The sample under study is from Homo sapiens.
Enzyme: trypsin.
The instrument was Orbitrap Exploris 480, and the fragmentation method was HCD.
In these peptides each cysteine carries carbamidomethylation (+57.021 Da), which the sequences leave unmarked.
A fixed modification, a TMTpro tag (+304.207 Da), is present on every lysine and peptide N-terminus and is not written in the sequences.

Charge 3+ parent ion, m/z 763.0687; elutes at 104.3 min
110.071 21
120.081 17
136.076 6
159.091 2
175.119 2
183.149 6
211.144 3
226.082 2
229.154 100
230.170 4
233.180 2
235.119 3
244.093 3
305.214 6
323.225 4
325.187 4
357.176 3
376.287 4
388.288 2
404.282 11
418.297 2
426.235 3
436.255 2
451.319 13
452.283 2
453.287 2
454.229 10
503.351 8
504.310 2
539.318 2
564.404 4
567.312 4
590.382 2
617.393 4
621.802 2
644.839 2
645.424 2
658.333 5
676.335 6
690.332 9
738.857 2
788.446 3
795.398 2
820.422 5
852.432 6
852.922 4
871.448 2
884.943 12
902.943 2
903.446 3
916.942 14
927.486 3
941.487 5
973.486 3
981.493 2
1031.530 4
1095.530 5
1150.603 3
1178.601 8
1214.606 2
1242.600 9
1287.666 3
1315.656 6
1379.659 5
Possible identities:
1. VVSM[+15.9949]DENFHPLNELIPL, high
PTMs: oxidation on M4
Elemental formula: C97[13C]7H164N22[15N]2O31S
Intensity explained: 68%
Cleavages seen: 12 of 16
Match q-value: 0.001
From protein: Alpha-2-macroglobulin (A2M, P01023)
Location: 148-164
Taxon: Homo sapiens
Neutral mass: 2286.184 Da
Residues whose order the peaks leave open: M4-E6, N12-E13, P16-L17
Marked peaks:
immonium H: 110.071
immonium F: 120.081
y2-H2O: 211.144
internal EN-H2O: 226.082
y2: 229.154
internal HP: 235.119
internal EN: 244.093
whole tag: 305.214
internal PLN: 325.187
internal LNE: 357.176
a1: 376.287
b1: 404.282
internal PLNE: 454.229
b2: 503.351
internal PLNEL: 567.312
b3: 590.382
b9^2: 690.332
b10^2: 738.857
b5-CH4SO: 788.446
b11^2: 795.398
b13^2: 916.942
b14^2: 973.486
b6: 981.493
b7-CH4SO: 1031.530
b7: 1095.530
b8-CH4SO: 1178.601
a8: 1214.606
b8: 1242.600
b9-CH4SO: 1315.656
b9: 1379.659